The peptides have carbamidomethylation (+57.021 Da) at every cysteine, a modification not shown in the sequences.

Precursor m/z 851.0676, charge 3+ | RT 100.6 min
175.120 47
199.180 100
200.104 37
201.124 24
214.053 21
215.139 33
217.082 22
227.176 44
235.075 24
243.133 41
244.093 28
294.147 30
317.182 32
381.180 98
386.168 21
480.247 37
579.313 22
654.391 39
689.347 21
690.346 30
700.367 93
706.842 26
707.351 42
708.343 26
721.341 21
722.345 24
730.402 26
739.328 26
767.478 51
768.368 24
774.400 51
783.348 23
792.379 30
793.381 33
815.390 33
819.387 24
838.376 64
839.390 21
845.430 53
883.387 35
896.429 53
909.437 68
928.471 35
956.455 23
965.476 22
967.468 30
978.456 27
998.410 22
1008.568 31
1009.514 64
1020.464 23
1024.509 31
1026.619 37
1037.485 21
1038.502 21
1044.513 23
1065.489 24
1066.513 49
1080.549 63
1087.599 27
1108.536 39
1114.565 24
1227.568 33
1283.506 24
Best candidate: LISGEHMGALAM[+15.9949]SEAQAGSDVVSM[+15.9949]K (confidence 0.99)
Modified residues: oxidation on M12 and oxidation on M24 | Matched intensity: 39% | Cleavages seen: 13 of 24 | Protein's organism: Caenorhabditis elegans | Measured neutral mass: 2550.181 Da | Residues whose order the peaks leave open: S3-M7, G8-A9, S13-E14, A17-D20, M24-K25
Labelled peaks:
199.180	a2+
227.176	b2+
294.147	y2+
317.182	y3-CH4SO+
381.180	y3+
480.247	y4+
579.313	y5+
722.345	b14++
768.368	b7+
774.400	y8-CH4SO+
819.387	y16-H2O++
845.430	y9-CH4SO+
896.429	b9+
909.437	y9+
1009.514	b10+
1020.464	y10-NH3+
1037.485	y10+
1080.549	b11+
1108.536	y11+
1227.568	b12+

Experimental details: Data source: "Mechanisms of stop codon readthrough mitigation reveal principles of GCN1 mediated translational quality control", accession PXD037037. Organisms in this study: Caenorhabditis elegans and Homo sapiens. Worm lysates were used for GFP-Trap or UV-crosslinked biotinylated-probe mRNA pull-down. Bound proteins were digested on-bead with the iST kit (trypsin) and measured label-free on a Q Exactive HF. For digestion, trypsin was used. Which instrument and fragmentation? Q Exactive HF and HCD.